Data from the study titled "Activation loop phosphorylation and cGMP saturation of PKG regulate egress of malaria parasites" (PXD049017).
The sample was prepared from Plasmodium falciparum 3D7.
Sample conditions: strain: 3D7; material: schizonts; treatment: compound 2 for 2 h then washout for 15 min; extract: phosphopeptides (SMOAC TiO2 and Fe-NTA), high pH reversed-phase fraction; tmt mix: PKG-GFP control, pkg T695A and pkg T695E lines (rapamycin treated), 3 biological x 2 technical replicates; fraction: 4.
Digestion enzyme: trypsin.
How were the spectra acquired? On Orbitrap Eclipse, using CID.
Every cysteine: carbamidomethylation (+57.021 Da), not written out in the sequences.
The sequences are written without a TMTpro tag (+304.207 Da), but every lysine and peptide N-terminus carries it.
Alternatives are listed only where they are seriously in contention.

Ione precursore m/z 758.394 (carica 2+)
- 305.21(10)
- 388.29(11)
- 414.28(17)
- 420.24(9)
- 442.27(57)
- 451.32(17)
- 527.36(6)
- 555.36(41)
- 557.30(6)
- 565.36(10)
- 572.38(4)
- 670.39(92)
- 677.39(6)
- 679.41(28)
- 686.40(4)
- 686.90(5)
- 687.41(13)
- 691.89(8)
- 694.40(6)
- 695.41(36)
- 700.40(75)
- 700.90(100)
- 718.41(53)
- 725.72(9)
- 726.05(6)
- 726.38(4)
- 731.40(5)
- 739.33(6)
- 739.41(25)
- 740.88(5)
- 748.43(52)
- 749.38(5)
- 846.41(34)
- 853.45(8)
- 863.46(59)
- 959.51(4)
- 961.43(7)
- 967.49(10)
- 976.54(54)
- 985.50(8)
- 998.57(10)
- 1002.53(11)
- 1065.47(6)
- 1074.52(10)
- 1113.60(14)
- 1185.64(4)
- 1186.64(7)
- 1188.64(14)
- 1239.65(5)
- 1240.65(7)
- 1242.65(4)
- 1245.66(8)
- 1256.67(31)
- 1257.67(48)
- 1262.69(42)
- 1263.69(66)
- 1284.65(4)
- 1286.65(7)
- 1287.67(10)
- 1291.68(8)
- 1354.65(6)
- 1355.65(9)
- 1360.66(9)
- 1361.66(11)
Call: HIDS(+79.97)NNK
ID confidence: 99%
PTMs: phosphorylation on S4
Formula: C49[13C]14H105N14[15N]4O22P
Calculated monoisotopic mass: 1514.7740 Da
Backbone bonds with an ion: 6 of 6
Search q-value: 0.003
Protein match: Guanylate cyclase alpha (GCalpha, Q8IHY1)
Location: 1544-1550
Taxon: Plasmodium falciparum
Precursor neutral mass: 1514.773 Da
Marked peaks: [(451.32, "y1"), (565.36, "y2"), (679.41, "y3"), (846.41, "y4"), (961.43, "y5"), (1074.52, "y6"), (442.27, "b1"), (555.36, "b2"), (670.39, "b3"), (1065.47, "b6"), (748.43, "y4-H3PO4"), (863.46, "y5-H3PO4"), (976.54, "y6-H3PO4"), (739.41, "b4-H3PO4"), (853.45, "b5-H3PO4"), (967.49, "b6-H3PO4"), (414.28, "a1"), (527.36, "a2"), (749.38, "p-H2O^2"), (305.21, "cleaved tag")]